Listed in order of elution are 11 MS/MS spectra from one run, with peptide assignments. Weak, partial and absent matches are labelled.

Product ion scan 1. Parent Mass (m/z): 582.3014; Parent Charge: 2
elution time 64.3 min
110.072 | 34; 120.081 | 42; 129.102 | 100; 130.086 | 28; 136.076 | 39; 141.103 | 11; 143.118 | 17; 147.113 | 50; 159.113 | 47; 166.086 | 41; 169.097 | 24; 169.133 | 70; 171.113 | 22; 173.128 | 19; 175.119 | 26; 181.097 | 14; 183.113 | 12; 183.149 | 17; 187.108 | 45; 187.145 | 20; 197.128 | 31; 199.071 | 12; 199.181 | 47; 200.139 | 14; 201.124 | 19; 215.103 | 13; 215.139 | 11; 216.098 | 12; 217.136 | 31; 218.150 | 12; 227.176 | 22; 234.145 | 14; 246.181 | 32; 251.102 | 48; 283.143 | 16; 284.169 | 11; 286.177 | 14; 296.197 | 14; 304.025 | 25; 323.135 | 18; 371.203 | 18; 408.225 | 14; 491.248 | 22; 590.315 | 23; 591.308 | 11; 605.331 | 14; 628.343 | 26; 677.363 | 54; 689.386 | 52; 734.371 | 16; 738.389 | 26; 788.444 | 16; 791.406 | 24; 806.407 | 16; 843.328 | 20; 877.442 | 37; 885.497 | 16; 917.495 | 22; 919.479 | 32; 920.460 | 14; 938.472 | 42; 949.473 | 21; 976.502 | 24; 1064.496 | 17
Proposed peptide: DYPVVVGEASK, 98%
Bonds covered: 7 of 10
Taxon: Helicobacter cinaedi
Residues the ladder does not order: D1-Y2, G7-A9
Ions assigned:
129.102 → y1-H2O
130.086 → y1-NH3
136.076 → imm(Y)
147.113 → y1
234.145 → y2
251.102 → a2
491.248 → y5
590.315 → y6
689.386 → y7
788.444 → y8
885.497 → y9

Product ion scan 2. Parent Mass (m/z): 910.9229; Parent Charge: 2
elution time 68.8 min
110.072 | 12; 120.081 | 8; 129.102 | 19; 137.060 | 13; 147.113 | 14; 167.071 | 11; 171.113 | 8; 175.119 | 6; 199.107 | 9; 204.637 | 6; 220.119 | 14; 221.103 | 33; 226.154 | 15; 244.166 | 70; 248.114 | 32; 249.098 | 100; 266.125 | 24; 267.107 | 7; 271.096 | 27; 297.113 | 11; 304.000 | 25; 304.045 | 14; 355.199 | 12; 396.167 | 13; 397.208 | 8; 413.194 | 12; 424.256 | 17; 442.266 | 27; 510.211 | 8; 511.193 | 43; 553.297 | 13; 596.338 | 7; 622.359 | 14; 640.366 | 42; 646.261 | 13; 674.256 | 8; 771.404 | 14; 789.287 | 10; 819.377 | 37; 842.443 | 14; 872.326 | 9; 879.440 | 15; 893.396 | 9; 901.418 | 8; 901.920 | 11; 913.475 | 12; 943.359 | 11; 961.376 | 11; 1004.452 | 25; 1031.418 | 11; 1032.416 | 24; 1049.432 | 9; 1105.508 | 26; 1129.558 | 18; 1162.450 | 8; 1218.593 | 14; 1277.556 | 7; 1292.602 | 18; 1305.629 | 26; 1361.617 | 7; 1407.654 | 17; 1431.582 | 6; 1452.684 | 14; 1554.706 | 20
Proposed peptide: unidentified

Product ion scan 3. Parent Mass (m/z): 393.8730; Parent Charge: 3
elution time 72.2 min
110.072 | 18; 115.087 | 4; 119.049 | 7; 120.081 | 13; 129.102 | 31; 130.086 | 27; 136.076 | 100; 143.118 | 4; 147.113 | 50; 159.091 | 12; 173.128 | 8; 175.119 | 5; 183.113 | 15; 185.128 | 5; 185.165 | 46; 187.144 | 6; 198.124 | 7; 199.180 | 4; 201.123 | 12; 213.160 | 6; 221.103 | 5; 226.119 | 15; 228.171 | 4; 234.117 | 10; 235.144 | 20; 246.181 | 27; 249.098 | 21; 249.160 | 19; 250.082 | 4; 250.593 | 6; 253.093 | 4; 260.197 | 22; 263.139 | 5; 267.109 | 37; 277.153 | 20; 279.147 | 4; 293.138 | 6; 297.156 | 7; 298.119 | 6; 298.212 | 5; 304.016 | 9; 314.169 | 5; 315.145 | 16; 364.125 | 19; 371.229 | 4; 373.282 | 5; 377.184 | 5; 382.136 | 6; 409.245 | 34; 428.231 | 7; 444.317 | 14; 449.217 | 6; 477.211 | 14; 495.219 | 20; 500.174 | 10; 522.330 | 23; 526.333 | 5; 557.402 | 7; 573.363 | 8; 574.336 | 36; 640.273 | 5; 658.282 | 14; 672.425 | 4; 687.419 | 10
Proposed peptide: unidentified

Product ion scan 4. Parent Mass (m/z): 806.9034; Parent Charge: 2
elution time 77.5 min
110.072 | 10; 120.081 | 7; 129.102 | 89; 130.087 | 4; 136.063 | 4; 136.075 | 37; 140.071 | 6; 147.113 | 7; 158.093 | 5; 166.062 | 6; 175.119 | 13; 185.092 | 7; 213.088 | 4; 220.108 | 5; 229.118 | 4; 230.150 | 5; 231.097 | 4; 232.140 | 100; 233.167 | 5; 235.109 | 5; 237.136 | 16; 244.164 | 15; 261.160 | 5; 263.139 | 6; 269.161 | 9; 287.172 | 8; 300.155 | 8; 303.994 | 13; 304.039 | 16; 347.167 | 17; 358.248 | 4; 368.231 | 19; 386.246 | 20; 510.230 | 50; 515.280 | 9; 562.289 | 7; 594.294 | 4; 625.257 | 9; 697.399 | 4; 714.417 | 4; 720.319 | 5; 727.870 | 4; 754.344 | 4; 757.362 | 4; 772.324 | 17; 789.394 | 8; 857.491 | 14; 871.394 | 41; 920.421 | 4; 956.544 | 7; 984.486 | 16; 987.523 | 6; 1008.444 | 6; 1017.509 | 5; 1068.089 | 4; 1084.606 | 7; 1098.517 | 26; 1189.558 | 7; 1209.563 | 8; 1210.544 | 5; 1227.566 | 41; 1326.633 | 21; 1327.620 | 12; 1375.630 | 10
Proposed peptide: none found

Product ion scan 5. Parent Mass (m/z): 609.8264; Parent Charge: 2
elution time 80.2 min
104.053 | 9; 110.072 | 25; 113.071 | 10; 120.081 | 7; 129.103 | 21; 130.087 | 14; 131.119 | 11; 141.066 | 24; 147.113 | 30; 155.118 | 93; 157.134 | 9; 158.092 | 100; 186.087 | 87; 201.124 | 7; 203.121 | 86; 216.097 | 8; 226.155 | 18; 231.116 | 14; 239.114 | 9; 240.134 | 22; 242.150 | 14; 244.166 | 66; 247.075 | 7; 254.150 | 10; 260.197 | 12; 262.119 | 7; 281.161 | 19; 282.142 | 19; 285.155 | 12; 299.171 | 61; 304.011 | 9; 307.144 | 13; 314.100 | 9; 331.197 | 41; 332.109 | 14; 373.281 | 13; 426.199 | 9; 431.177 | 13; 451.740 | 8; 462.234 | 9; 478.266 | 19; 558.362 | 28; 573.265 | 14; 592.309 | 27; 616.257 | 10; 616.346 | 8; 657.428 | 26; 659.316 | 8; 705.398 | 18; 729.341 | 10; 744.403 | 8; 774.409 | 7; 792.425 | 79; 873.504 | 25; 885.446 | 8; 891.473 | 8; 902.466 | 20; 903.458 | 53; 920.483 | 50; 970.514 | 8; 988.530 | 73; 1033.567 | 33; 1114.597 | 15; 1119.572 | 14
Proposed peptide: NALQSLNFSPK, 99%
Bonds covered: 9 of 10
Taxon: Helicobacter cinaedi
Residues the ladder does not order: N1-A2
Ions assigned:
120.081 → imm(F)
129.103 → y1-H2O
130.087 → y1-NH3
147.113 → y1
158.092 → a2
186.087 → b2
201.124 → internal-SL
216.097 → internal-QS
226.155 → y2-H2O
242.150 → internal-LQ
244.166 → y2
262.119 → internal-NF
281.161 → b3-H2O
282.142 → b3-NH3
299.171 → b3
331.197 → y3
451.740 → y8-H2O²⁺
462.234 → internal-SLNF
478.266 → y4
592.309 → y5
705.398 → y6
774.409 → y7-H2O
792.425 → y7
902.466 → y8-H2O
903.458 → y8-NH3
920.483 → y8
1033.567 → y9

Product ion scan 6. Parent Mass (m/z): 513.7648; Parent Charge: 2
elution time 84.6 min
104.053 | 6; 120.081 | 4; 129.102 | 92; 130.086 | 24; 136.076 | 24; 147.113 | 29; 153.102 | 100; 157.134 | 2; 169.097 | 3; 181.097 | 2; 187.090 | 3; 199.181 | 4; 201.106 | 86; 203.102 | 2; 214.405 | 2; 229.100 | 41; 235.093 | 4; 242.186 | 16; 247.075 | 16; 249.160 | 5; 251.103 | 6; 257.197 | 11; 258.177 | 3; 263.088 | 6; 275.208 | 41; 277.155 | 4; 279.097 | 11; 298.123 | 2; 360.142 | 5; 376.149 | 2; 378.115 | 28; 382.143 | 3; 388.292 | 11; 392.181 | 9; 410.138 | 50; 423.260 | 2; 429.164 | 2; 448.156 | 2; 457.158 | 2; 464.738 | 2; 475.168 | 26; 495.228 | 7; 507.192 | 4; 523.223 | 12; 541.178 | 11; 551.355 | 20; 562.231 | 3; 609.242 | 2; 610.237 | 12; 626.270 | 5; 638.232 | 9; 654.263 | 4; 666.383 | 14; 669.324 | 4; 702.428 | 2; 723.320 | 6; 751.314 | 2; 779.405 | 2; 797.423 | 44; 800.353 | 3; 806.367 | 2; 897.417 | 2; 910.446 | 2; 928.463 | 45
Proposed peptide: unassigned

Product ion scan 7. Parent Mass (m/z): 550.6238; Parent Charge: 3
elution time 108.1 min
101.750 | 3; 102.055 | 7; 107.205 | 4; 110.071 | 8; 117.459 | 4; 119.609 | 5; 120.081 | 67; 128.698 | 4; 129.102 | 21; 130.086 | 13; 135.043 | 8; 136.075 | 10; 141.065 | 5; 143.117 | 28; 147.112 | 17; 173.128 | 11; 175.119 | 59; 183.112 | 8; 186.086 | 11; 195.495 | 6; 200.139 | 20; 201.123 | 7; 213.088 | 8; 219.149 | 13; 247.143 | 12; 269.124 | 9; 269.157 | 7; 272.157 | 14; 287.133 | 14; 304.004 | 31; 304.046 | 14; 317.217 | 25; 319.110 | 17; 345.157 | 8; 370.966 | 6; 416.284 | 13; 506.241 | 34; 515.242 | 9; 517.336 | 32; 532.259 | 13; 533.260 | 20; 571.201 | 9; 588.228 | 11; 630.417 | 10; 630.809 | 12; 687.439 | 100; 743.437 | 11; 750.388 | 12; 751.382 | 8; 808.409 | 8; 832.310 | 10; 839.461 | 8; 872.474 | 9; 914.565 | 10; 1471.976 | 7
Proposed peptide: none found

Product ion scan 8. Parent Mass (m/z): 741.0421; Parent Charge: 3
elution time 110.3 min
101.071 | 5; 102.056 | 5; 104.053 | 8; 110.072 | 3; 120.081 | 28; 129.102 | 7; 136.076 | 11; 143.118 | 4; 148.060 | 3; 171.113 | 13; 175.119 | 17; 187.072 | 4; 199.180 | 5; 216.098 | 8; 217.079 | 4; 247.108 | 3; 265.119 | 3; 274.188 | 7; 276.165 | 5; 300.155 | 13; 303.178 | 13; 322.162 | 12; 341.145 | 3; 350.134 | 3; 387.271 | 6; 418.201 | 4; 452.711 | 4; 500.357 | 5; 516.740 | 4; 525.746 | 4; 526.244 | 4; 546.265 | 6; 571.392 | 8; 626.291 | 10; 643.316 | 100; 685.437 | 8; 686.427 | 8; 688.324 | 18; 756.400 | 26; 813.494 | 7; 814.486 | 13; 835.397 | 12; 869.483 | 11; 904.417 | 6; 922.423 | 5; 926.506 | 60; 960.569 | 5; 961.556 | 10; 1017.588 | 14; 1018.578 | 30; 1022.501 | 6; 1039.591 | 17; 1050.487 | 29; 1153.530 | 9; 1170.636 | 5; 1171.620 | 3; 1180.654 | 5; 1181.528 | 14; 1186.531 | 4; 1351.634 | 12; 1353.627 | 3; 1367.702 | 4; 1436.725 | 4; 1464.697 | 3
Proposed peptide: none found

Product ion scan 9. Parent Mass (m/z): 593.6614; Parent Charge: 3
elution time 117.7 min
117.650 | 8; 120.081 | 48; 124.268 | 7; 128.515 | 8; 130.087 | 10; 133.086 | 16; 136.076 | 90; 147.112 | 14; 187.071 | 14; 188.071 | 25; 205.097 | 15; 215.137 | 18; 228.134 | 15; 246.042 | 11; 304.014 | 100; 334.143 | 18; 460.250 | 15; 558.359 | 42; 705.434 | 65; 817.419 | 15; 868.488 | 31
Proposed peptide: ELLVNDNLYFGAALVK, 90%
Bonds covered: 4 of 15
Taxon: Helicobacter cinaedi
Residues the ladder does not order: E1-L8, G11-V15
Ions assigned:
120.081 → imm(F)
130.087 → y1-NH3
136.076 → imm(Y)
147.112 → y1
205.097 → internal-FG
215.137 → a2
228.134 → internal-NL
558.359 → y6
705.434 → y7
868.488 → y8

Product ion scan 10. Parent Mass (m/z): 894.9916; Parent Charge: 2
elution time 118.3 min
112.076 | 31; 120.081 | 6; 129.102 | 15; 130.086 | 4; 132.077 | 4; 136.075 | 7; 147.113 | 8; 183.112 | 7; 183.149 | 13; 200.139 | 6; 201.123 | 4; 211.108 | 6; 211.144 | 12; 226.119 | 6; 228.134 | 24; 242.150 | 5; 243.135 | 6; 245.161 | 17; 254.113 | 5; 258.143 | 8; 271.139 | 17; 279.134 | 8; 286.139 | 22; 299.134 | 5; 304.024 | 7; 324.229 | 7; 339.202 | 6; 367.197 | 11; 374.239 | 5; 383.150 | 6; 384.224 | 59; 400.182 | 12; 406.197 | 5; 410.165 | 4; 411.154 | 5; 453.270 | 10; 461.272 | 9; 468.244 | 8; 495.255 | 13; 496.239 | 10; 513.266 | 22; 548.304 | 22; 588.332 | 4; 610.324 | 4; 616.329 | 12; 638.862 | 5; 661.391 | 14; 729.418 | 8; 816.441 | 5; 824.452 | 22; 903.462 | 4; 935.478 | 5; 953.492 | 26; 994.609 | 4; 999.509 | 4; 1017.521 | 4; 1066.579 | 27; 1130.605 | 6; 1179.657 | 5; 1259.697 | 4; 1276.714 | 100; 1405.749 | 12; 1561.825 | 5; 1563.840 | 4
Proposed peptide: not identified

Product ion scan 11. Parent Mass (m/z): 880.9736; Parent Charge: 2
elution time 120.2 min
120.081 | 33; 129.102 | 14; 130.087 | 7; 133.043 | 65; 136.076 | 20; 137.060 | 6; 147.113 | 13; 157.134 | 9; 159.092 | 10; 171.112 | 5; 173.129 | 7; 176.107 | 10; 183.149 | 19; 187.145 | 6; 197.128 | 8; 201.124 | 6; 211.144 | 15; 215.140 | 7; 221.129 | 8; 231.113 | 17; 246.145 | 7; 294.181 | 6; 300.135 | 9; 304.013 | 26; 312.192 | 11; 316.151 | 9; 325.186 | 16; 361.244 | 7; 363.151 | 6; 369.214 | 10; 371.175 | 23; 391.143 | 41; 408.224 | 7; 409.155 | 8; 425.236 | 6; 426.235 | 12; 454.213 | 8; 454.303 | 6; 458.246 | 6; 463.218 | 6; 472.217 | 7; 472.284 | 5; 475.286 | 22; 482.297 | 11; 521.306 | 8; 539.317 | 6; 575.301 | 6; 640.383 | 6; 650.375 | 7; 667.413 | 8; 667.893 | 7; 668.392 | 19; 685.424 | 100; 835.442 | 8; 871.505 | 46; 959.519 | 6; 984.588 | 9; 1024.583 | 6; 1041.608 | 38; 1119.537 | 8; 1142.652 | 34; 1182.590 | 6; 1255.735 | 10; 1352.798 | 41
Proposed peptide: no confident match

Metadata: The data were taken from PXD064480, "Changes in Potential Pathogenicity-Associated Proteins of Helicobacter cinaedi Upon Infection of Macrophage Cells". The sample was prepared from Helicobacter cinaedi CCUG 18818 = ATCC BAA-847. Experimental condition: strain: ATCC BAA-847. The protein sample was treated with trypsin for digestion. Mass spectrometer: Q Exactive HF.